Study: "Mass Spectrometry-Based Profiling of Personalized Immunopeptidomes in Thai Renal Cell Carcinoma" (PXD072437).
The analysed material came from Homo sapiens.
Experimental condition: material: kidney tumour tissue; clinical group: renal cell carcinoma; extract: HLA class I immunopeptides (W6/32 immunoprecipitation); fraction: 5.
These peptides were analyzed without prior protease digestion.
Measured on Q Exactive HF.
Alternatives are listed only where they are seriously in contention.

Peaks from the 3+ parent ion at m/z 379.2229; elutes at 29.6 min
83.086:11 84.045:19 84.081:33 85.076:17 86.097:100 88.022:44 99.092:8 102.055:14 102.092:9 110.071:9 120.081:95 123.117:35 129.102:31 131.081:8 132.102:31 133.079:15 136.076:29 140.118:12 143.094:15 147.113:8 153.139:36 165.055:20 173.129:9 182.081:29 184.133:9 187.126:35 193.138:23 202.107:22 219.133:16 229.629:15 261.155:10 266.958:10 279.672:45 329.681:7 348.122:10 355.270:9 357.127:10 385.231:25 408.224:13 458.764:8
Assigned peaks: 84.045 = Imm-E-H2O, 84.081 = Imm-K-NH3, 86.097 = Imm-L/I, 102.055 = Imm-E, 120.081 = Imm-F, 129.102 = y1-H2O, 131.081 = y2^2, 147.113 = y1, 261.155 = y2, 355.270 = b3, 408.224 = y3
First choice: KLIEPFFNK (80%)